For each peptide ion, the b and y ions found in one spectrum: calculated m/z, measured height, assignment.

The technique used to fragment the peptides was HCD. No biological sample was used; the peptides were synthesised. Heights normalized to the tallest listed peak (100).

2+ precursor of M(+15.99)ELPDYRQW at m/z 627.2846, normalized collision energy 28
productMz:205.097 | I:4 | ann:y1,
productMz:277.085 | I:39 | ann:b2,
productMz:390.169 | I:43 | ann:b3,
productMz:432.704 | I:10 | ann:y6^2+,
productMz:489.257 | I:6 | ann:y3,
productMz:652.320 | I:27 | ann:y4,
productMz:767.347 | I:5 | ann:y5,
productMz:864.400 | I:100 | ann:y6,
productMz:977.484 | I:18 | ann:y7,
productMz:1049.472 | I:1 | ann:b8,
productMz:1106.526 | I:4 | ann:y8

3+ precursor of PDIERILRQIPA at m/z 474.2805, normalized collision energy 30
productMz:187.108 | I:23 | ann:y2,
productMz:213.087 | I:6 | ann:b2,
productMz:306.161 | I:1 | ann:b5^2+,
productMz:483.814 | I:4 | ann:y8^2+,
productMz:497.296 | I:5 | ann:b8^2+,
productMz:548.335 | I:6 | ann:y9^2+,
productMz:561.325 | I:15 | ann:b9^2+,
productMz:604.877 | I:41 | ann:y10^2+,
productMz:617.867 | I:23 | ann:b10^2+,
productMz:662.391 | I:100 | ann:y11^2+

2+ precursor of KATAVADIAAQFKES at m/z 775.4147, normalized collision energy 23
productMz:200.139 | I:5 | ann:b2,
productMz:235.092 | I:2 | ann:y2,
productMz:301.187 | I:3 | ann:b3,
productMz:363.187 | I:19 | ann:y3,
productMz:372.224 | I:6 | ann:b4,
productMz:421.243 | I:1 | ann:b9^2+,
productMz:456.761 | I:2 | ann:b10^2+,
productMz:471.293 | I:17 | ann:b5,
productMz:510.256 | I:14 | ann:y4,
productMz:520.790 | I:3 | ann:b11^2+,
productMz:542.330 | I:10 | ann:b6,
productMz:594.325 | I:2 | ann:b12^2+,
productMz:638.314 | I:5 | ann:y5,
productMz:657.357 | I:11 | ann:b7,
productMz:658.372 | I:15 | ann:b13^2+,
productMz:709.352 | I:11 | ann:y6,
productMz:711.367 | I:2 | ann:y14^2+,
productMz:722.893 | I:100 | ann:b14^2+,
productMz:770.441 | I:14 | ann:b8,
productMz:780.389 | I:11 | ann:y7,
productMz:841.478 | I:11 | ann:b9,
productMz:893.473 | I:9 | ann:y8,
productMz:912.515 | I:9 | ann:b10,
productMz:1008.500 | I:6 | ann:y9,
productMz:1040.573 | I:21 | ann:b11,
productMz:1079.537 | I:14 | ann:y10,
productMz:1178.605 | I:6 | ann:y11,
productMz:1187.642 | I:18 | ann:b12,
productMz:1249.642 | I:3 | ann:y12,
productMz:1350.690 | I:6 | ann:y13,
productMz:1421.727 | I:4 | ann:y14

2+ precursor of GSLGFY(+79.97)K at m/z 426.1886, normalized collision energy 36
productMz:145.061 | I:9 | ann:b2,
productMz:147.113 | I:13 | ann:y1,
productMz:258.145 | I:1 | ann:b3,
productMz:390.142 | I:100 | ann:y2,
productMz:537.211 | I:29 | ann:y3,
productMz:594.232 | I:93 | ann:y4,
productMz:707.316 | I:7 | ann:y5

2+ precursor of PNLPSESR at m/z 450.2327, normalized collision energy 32
productMz:175.119 | I:13 | ann:y1,
productMz:212.103 | I:90 | ann:b2,
productMz:262.151 | I:19 | ann:y2,
productMz:288.143 | I:8 | ann:y5^2+,
productMz:325.187 | I:14 | ann:b3,
productMz:391.194 | I:2 | ann:y3,
productMz:478.226 | I:13 | ann:y4,
productMz:575.278 | I:100 | ann:y5,
productMz:688.362 | I:28 | ann:y6,
productMz:802.405 | I:32 | ann:y7

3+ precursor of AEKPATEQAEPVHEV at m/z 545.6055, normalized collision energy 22
productMz:201.087 | I:22 | ann:b2,
productMz:290.658 | I:25 | ann:y5^2+,
productMz:299.663 | I:1 | ann:b6^2+,
productMz:329.182 | I:5 | ann:b3,
productMz:355.179 | I:11 | ann:y6^2+,
productMz:364.185 | I:12 | ann:b7^2+,
productMz:384.188 | I:10 | ann:y3,
productMz:390.698 | I:5 | ann:y7^2+,
productMz:428.214 | I:42 | ann:b8^2+,
productMz:454.727 | I:21 | ann:y8^2+,
productMz:463.733 | I:30 | ann:b9^2+,
productMz:483.256 | I:2 | ann:y4,
productMz:497.272 | I:4 | ann:b5,
productMz:519.249 | I:10 | ann:y9^2+,
productMz:528.254 | I:35 | ann:b10^2+,
productMz:580.309 | I:100 | ann:y5,
productMz:598.320 | I:8 | ann:b6,
productMz:626.314 | I:1 | ann:b12^2+,
productMz:653.817 | I:12 | ann:y12^2+,
productMz:694.844 | I:1 | ann:b13^2+,
productMz:709.352 | I:37 | ann:y6,
productMz:717.865 | I:21 | ann:y13^2+,
productMz:727.362 | I:23 | ann:b7,
productMz:759.365 | I:2 | ann:b14^2+,
productMz:780.389 | I:38 | ann:y7,
productMz:782.386 | I:5 | ann:y14^2+,
productMz:855.421 | I:13 | ann:b8,
productMz:908.447 | I:7 | ann:y8,
productMz:926.458 | I:8 | ann:b9,
productMz:1055.500 | I:5 | ann:b10

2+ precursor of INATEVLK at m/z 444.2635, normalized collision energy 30
productMz:147.113 | I:16 | ann:y1,
productMz:228.134 | I:29 | ann:b2,
productMz:260.197 | I:25 | ann:y2,
productMz:299.171 | I:3 | ann:b3,
productMz:359.265 | I:16 | ann:y3,
productMz:488.308 | I:13 | ann:y4,
productMz:589.356 | I:26 | ann:y5,
productMz:628.330 | I:4 | ann:b6,
productMz:660.393 | I:75 | ann:y6,
productMz:774.436 | I:100 | ann:y7

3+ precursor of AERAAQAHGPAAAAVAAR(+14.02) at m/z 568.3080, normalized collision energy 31
productMz:189.135 | I:16 | ann:y1,
productMz:201.087 | I:2 | ann:b2,
productMz:260.172 | I:2 | ann:y2,
productMz:314.164 | I:4 | ann:b6^2+,
productMz:331.209 | I:8 | ann:y3,
productMz:349.683 | I:2 | ann:b7^2+,
productMz:357.188 | I:1 | ann:b3,
productMz:406.243 | I:25 | ann:y9^2+,
productMz:418.212 | I:58 | ann:b8^2+,
productMz:430.277 | I:16 | ann:y4,
productMz:434.754 | I:7 | ann:y10^2+,
productMz:446.723 | I:100 | ann:b9^2+,
productMz:495.249 | I:11 | ann:b10^2+,
productMz:499.262 | I:5 | ann:b5,
productMz:501.314 | I:34 | ann:y5,
productMz:503.283 | I:23 | ann:y11^2+,
productMz:530.768 | I:47 | ann:b11^2+,
productMz:538.802 | I:4 | ann:y12^2+,
productMz:566.286 | I:38 | ann:b12^2+,
productMz:572.352 | I:58 | ann:y6,
productMz:601.805 | I:23 | ann:b13^2+,
productMz:627.321 | I:20 | ann:b6,
productMz:637.323 | I:23 | ann:b14^2+,
productMz:638.349 | I:1 | ann:y14^2+,
productMz:643.389 | I:48 | ann:y7,
productMz:673.868 | I:5 | ann:y15^2+,
productMz:686.858 | I:12 | ann:b15^2+,
productMz:698.358 | I:89 | ann:b7,
productMz:714.426 | I:28 | ann:y8,
productMz:722.376 | I:5 | ann:b16^2+,
productMz:757.895 | I:2 | ann:b17^2+,
productMz:811.478 | I:82 | ann:y9,
productMz:835.417 | I:45 | ann:b8,
productMz:868.500 | I:98 | ann:y10,
productMz:892.438 | I:31 | ann:b9,
productMz:1005.559 | I:2 | ann:y11

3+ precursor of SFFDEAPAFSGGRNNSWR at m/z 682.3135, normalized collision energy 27
productMz:175.119 | I:3 | ann:y1,
productMz:235.108 | I:34 | ann:b2,
productMz:382.176 | I:3 | ann:b3,
productMz:497.203 | I:4 | ann:b4,
productMz:517.250 | I:3 | ann:y9^2+,
productMz:590.784 | I:2 | ann:y10^2+,
productMz:626.246 | I:1 | ann:b5,
productMz:626.302 | I:4 | ann:y11^2+,
productMz:674.829 | I:90 | ann:y12^2+,
productMz:676.316 | I:3 | ann:y5,
productMz:697.283 | I:2 | ann:b6,
productMz:710.347 | I:44 | ann:y13^2+,
productMz:774.869 | I:47 | ann:y14^2+,
productMz:832.382 | I:69 | ann:y15^2+,
productMz:905.916 | I:100 | ann:y16^2+